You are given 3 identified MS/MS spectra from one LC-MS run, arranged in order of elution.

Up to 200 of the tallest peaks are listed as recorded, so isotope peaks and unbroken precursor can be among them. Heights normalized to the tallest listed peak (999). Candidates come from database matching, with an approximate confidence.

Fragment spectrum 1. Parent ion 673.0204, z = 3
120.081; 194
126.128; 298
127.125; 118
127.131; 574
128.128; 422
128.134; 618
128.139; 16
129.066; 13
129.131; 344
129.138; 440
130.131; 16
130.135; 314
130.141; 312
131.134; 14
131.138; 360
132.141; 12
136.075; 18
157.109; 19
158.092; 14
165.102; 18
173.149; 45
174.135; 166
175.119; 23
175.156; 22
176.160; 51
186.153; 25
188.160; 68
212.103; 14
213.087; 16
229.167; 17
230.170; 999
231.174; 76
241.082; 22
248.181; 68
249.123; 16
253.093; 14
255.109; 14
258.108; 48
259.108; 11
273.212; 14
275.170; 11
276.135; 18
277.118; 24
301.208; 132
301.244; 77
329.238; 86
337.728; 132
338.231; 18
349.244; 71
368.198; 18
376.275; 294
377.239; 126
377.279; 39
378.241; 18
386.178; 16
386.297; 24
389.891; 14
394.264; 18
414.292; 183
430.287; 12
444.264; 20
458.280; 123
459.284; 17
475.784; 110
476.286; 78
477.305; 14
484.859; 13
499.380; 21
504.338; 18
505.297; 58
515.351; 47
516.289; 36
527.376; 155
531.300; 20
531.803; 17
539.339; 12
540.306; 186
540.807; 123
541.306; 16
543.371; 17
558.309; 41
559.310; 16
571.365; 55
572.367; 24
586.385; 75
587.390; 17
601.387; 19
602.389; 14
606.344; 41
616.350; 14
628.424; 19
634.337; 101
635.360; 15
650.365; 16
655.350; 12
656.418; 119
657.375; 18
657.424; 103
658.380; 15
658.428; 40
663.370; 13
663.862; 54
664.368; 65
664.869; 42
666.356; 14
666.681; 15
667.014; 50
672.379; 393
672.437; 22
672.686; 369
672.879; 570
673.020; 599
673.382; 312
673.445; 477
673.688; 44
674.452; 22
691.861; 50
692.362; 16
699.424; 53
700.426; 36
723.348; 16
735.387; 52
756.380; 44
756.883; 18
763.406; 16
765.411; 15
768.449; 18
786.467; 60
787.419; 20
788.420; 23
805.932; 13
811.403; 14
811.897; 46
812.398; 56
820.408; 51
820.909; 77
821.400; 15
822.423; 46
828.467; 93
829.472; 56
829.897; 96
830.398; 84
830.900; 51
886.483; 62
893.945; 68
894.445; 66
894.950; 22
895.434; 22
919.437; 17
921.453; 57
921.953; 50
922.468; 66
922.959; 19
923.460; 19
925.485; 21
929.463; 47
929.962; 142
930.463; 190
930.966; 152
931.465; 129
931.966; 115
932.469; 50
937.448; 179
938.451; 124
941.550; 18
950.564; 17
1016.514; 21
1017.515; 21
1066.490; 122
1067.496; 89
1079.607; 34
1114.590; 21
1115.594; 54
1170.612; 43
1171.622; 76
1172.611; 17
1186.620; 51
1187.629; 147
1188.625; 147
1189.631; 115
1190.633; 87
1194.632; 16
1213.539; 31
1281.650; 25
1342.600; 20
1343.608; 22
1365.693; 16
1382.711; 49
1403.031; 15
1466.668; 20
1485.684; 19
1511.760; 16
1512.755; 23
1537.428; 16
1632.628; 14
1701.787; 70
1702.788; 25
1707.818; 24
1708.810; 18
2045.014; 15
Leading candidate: [TMT6plex]-FQETSDEFEAARK[TMT6plex] isolated at M+1 - near certain
Mods: a TMT 6/10/11-plex tag on the N-terminus and a TMT 6/10/11-plex tag on K13
Intensity explained: 55%
Protein: Structural maintenance of chromosomes protein 1A (SMC1A, Q14683)
Fragment assignments:
tag ion: 230.170
reporter ion: 128.134
precursor+++ iso1: 673.020
reporter ion: 127.131
reporter ion: 129.138
reporter ion: 128.128
precursor+++: 672.686
reporter ion: 131.138
reporter ion: 129.131
reporter ion: 130.135
reporter ion: 130.141
reporter ion: 126.128
y1: 376.275
immonium F: 120.081
y7++: 540.306
b6: 937.448
y4++: 337.728
b1: 377.239
b6 iso1: 938.451
y7++ iso1: 540.807
b7: 1066.490
reporter ion: 127.125
y6++: 475.784
b3: 634.337
b7 iso1: 1067.496
y6++ iso1: 476.286
y12++ iso1: 820.909
tag ion iso1: 231.174
y3-NH3: 586.385
a1: 349.244
y5-NH3: 786.467
b2: 505.297
b4: 735.387
y12++: 820.408
precursor-NH3+++: 667.014
y10++: 691.861
y10: 1382.711
y2-NH3: 515.351
b5: 822.423
y11++: 756.380
a3: 606.344
y1 iso1: 377.279
y7: 1079.607
y9: 1281.650
y11 iso1: 1512.755
b9 iso1: 1343.608
y7-H2O++: 531.300
b11-H2O: 1466.668
b9: 1342.600
b1 iso1: 378.241
y4++ iso1: 338.231
y11++ iso1: 756.883
y6: 950.564
y3-NH3 iso1: 587.390
y7-H2O++ iso1: 531.803
b6-H2O: 919.437
reporter ion: 130.131
reporter ion: 128.139
y7++ iso2: 541.306
y10-NH3: 1365.693
y10++ iso1: 692.362
y8: 1194.632
y11: 1511.760
precursor-H2O+++: 666.681
y12-H2O++: 811.403
reporter ion: 131.134
a2: 477.305
reporter ion iso1: 132.141

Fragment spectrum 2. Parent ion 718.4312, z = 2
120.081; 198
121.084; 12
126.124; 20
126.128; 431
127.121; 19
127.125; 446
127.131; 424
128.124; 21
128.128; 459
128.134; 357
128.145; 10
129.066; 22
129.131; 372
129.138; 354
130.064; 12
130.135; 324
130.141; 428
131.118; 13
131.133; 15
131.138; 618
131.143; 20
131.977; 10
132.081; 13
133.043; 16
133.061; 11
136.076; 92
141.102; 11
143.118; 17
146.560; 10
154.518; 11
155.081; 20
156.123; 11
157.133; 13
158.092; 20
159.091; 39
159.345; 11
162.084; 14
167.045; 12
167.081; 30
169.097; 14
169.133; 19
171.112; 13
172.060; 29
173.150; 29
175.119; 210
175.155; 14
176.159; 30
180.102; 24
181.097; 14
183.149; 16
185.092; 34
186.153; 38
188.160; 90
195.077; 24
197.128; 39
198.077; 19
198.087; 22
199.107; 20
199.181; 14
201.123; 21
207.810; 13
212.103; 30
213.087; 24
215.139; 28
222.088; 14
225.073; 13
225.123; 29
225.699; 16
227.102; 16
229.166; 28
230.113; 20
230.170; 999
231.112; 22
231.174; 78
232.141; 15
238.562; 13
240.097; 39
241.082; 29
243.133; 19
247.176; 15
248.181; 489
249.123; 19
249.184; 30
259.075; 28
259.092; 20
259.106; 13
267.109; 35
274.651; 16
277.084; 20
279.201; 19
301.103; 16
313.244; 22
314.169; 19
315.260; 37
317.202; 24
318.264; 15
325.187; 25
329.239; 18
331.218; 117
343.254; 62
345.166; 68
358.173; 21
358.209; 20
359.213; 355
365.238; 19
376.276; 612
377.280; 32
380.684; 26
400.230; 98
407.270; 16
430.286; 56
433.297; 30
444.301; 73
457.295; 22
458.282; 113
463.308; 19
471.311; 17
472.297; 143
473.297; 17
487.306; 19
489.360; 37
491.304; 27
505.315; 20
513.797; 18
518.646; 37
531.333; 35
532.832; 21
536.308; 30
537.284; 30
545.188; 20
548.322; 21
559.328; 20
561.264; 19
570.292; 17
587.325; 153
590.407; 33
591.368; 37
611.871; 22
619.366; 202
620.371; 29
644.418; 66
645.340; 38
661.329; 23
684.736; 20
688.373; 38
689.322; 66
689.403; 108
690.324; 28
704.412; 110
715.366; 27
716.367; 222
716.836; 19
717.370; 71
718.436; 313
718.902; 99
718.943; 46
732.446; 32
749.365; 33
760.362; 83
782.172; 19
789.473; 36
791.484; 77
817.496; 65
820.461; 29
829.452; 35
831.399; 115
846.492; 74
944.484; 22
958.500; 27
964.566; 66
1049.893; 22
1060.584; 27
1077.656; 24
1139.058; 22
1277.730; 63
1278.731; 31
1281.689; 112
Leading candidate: [TMT6plex]-Q[Deamidated]IFLGGVDK[TMT6plex] - near certain
Mods: a TMT 6/10/11-plex tag on the N-terminus, deamidation on Q1 and a TMT 6/10/11-plex tag on K9
Precursor error: -0.7 ppm
Intensity explained: 61%
Fragment assignments:
tag ion: 230.170
reporter ion: 131.138
y1: 376.276
reporter ion: 128.128
reporter ion: 127.125
reporter ion: 126.128
reporter ion: 130.141
reporter ion: 127.131
reporter ion: 129.131
reporter ion: 128.134
b1: 359.213
reporter ion: 129.138
reporter ion: 130.135
precursor++: 718.436
b3: 619.366
immonium F: 120.081
b2: 472.297
a1: 331.218
y5: 704.412
tag ion iso1: 231.174
b6: 846.492
a2: 444.301
y7: 964.566
y6: 817.496
precursor++ iso1: 718.943
a3: 591.368
b5: 789.473
y1 iso1: 377.280
b4: 732.446
b3 iso1: 620.371
y2: 491.304
b8: 1060.584
y8: 1077.656
reporter ion: 128.124
reporter ion: 131.143
reporter ion: 126.124
reporter ion: 127.121
b2 iso1: 473.297
reporter ion: 131.133
immonium F iso1: 121.084

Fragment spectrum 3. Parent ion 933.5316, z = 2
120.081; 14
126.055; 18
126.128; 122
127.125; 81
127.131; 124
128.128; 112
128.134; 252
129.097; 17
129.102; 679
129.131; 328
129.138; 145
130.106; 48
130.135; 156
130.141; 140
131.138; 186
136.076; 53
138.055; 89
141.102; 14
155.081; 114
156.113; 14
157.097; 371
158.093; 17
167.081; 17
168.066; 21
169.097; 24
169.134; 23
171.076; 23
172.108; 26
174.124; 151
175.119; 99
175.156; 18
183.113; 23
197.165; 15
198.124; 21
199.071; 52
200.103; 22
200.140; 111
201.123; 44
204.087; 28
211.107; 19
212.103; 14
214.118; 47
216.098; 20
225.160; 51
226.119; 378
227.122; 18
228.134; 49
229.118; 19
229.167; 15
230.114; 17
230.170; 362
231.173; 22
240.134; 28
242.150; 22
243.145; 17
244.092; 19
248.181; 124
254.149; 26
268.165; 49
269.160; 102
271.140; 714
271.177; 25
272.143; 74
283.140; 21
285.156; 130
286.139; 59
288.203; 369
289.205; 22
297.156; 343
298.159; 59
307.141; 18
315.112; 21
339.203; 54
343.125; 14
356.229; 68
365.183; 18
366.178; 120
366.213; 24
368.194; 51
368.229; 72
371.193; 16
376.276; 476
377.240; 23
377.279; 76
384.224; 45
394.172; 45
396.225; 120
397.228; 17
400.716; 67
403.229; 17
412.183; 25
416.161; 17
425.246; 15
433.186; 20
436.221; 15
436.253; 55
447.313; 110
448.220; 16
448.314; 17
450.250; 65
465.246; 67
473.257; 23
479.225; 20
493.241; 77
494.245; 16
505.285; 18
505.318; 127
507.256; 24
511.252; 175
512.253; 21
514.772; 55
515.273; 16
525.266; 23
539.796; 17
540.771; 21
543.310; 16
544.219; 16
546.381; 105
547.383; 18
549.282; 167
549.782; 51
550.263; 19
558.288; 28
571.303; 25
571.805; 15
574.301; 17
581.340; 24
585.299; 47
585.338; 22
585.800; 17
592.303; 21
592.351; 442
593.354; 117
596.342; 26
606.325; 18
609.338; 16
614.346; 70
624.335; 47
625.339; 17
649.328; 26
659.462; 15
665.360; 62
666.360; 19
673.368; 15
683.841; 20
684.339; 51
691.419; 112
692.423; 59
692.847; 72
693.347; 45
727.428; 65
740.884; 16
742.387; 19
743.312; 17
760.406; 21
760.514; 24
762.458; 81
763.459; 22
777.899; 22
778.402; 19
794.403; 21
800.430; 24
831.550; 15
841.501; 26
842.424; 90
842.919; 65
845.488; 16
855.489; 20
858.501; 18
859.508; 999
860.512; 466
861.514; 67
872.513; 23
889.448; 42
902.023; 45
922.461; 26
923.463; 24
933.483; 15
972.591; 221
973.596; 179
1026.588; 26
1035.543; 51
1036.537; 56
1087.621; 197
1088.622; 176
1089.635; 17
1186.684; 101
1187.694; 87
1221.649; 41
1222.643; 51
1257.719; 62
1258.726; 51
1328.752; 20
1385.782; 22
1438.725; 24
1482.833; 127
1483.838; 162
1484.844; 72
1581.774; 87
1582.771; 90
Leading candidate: GVNLPGAAVDLPAVSEK[TMT6plex] - near certain
Mods: a TMT 6/10/11-plex tag on K17
Precursor error: +1.4 ppm
Intensity explained: 63%
Protein: Pyruvate kinase PKM (PKM, P14618)
Fragment assignments:
y6: 859.508
b3: 271.140
y1: 376.276
y6 iso1: 860.512
y3: 592.351
internal-PGA: 226.119
b2: 157.097
tag ion: 230.170
internal-PGAA: 297.156
reporter ion: 129.131
reporter ion: 128.134
y7: 972.591
y8: 1087.621
reporter ion: 131.138
y7 iso1: 973.596
y8 iso1: 1088.622
internal-PGAAVD: 511.252
y13 iso1: 1483.838
reporter ion: 130.135
reporter ion: 129.138
reporter ion: 130.141
y2: 505.318
y13: 1482.833
reporter ion: 127.131
reporter ion: 126.128
internal-PGAAV: 396.225
y3 iso1: 593.354
internal-PG: 155.081
y4: 691.419
reporter ion: 128.128
internal-NL-CO: 200.140
y9: 1186.684
y9 iso1: 1187.694
reporter ion: 127.125
y5: 762.458
y1 iso1: 377.279
b3 iso1: 272.143
y13 iso2: 1484.844
a4: 356.229
y6 iso2: 861.514
y10: 1257.719
internal-PGAA iso1: 298.159
internal-AVD: 286.139
y4 iso1: 692.423
internal-LPGA: 339.203
y10 iso1: 1258.726
internal-NL: 228.134
internal-LPG: 268.165
internal-VN: 214.118
b4: 384.224
internal-DL-CO: 201.123
y6-H2O: 841.501
internal-PA: 169.097
b4-H2O: 366.213
a7: 581.340
internal-GAA: 200.103
internal-AAV: 242.150
tag ion iso1: 231.173
y5 iso1: 763.459
y9-NH3++: 585.338
y12: 1385.782
b7-NH3: 592.303
internal-PGAAVD iso1: 512.253
y15++: 855.489
y11: 1328.752
internal-DL: 229.118
internal-PGA iso1: 227.122
a3: 243.145
internal-PGAAV iso1: 397.228
y8 iso2: 1089.635
b7: 609.338
internal-PA-CO: 141.102

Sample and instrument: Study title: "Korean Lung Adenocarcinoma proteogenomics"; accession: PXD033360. Species: Homo sapiens. Sample details: material: lung tissue; clinical group: never-smoker lung adenocarcinoma without EGFR or ALK alteration; extract: tryptic peptides, high-pH reversed-phase fraction, global proteome; fraction: 5. Protease used: trypsin. Instrument: Q Exactive; fragmentation: HCD.